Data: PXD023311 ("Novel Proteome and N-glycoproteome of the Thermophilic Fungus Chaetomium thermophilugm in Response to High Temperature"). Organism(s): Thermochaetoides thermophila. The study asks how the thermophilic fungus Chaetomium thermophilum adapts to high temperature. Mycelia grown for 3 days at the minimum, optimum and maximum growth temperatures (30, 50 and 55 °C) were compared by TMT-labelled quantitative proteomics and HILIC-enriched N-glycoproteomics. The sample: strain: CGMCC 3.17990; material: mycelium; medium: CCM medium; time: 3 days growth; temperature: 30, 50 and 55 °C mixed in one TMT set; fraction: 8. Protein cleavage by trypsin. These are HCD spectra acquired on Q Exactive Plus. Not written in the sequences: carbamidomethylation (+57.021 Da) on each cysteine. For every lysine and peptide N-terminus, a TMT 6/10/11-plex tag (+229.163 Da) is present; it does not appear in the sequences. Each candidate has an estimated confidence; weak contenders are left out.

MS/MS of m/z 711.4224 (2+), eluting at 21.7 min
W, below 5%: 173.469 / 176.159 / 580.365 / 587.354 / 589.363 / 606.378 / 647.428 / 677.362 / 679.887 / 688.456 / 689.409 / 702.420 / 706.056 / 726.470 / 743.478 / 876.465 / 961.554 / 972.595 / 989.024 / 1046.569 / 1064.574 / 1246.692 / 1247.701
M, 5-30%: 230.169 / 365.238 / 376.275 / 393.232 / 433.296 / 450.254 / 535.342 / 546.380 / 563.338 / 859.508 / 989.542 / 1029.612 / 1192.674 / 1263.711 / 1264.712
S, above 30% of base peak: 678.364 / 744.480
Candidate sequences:
1. YGLDPTIGK - almost certain
Mods: only the fixed ones; Calculated monoisotopic mass: 1420.8332 Da; Error: -2.0 ppm; Bonds covered: 8 of 8; From protein: fumarate hydratase (CTHT_0012530, G0S168); Location: 138-146; Taxon: Chaetomium thermophilum
Fragment annotation: 376.28: y1, 433.30: y2, 546.38: y3, 647.43: y4, 744.48: y5, 859.51: y6, 972.60: y7, 1029.61: y8, 393.23: b1, 450.25: b2, 563.34: b3, 678.36: b4, 876.47: b6, 989.54: b7, 1046.57: b8, 726.47: y5-18, 365.24: a1, 535.34: a3, 961.55: a7, 702.42: p-18(2+), 230.17: intact tag